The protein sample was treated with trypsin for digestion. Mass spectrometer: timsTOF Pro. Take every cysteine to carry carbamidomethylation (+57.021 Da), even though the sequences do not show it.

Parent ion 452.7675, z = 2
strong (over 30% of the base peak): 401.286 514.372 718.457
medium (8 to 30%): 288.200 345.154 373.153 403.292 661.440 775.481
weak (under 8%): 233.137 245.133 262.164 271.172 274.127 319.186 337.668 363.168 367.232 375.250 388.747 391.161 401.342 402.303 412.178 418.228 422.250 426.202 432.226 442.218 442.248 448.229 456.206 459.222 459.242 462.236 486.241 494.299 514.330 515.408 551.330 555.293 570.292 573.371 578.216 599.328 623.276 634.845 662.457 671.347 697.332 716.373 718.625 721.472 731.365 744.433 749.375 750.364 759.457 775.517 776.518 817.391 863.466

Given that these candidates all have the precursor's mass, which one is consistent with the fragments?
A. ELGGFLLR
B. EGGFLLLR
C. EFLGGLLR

Choice B (EGGFLLLR). Counting the matched b and y ions gives 3 for A, 7 for B and 3 for C.

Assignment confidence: 99%
What each peak is: 271.172 y2-NH3 | 288.200 y2 | 363.168 a4 | 373.153 b4-H2O | 391.161 b4 | 401.286 y3 | 486.241 b5-H2O | 514.372 y4 | 661.440 y5 | 718.457 y6 | 775.481 y7